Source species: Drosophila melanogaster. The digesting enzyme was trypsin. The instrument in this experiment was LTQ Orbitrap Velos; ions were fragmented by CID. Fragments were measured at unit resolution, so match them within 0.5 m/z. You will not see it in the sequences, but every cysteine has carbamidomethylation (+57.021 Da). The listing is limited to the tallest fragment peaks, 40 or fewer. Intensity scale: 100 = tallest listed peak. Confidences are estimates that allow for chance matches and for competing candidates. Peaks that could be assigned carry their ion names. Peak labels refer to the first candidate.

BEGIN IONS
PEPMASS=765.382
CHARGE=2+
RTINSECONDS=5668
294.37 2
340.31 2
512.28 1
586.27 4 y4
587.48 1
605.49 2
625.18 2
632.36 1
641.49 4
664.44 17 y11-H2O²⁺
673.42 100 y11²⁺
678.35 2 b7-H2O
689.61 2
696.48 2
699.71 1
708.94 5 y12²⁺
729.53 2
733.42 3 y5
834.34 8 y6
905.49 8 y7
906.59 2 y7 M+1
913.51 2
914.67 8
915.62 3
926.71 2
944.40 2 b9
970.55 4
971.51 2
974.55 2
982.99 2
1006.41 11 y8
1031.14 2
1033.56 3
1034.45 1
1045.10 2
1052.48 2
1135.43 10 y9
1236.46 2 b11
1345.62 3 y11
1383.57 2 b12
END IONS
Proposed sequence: IAPLETATM(+15.99)YEFK (prob. 99%)
Chemical formula: C70H108N14O22S | Explained intensity: 75% | Bond coverage: 10 of 12 | Source protein: Interference hedgehog (ihog, Q9VM64) | Protein positions: 641-653 | Observed mass: 1528.749 Da | Order not shown by the fragments: P3-L4, Y10-E11